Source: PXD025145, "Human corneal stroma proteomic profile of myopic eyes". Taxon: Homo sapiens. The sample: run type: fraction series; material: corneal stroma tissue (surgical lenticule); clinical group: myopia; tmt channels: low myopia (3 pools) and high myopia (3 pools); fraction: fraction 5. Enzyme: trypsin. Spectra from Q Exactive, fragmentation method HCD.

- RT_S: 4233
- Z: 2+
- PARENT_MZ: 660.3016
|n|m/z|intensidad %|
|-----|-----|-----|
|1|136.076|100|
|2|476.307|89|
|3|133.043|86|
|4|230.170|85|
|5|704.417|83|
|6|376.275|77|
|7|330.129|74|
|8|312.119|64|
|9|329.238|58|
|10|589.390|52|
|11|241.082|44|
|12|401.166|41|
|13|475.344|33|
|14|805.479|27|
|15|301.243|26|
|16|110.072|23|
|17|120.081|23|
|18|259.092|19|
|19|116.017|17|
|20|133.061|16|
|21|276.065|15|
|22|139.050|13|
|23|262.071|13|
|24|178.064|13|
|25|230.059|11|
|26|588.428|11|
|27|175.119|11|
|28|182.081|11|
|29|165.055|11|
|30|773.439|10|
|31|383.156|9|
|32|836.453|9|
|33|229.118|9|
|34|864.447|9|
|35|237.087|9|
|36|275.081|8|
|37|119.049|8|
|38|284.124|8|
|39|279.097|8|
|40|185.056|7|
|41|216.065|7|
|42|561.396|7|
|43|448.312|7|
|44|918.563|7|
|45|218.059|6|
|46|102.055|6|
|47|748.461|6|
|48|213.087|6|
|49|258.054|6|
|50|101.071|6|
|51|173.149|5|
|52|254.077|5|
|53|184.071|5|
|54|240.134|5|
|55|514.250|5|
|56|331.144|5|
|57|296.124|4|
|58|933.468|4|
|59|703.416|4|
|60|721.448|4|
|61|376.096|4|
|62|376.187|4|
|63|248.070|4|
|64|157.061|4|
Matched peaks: 182.081 is y1 +Y, 296.124 is y2 +N, 329.238 is b1 +(+229.16)-V, 476.307 is b2 +F, 589.390 is b3 +L, 704.417 is b4 +D, 864.447 is b5 +C(+57.02), 279.097 is y2-NH3, 301.243 is a1, 448.312 is a2, 561.396 is a3, 836.453 is a5, 376.187 is int. FLD, 120.081 is F immonium, 133.043 is C(cam) immonium, 136.076 is Y immonium, 230.170 is tag ion
Possible identities:
#1 (+229.16)-VFLDC(+57.02)C(+57.02)NY (confidence 0.99)
Mods: a TMT 6/10/11-plex tag on the N-terminus, carbamidomethylation on C5 and carbamidomethylation on C6
Molecular formula: C55[13C]4H87N12[15N]O17S2
Theoretical neutral mass: 1318.5889 Da
Precursor mass error: -0.2 ppm
Matched intensity: 48%
Bonds covered: 7 of 7
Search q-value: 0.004
Source protein: Complement C3 (C3, P01024)
Protein positions: 723-730
Taxon: Homo sapiens
Termini: one end was not made by the enzyme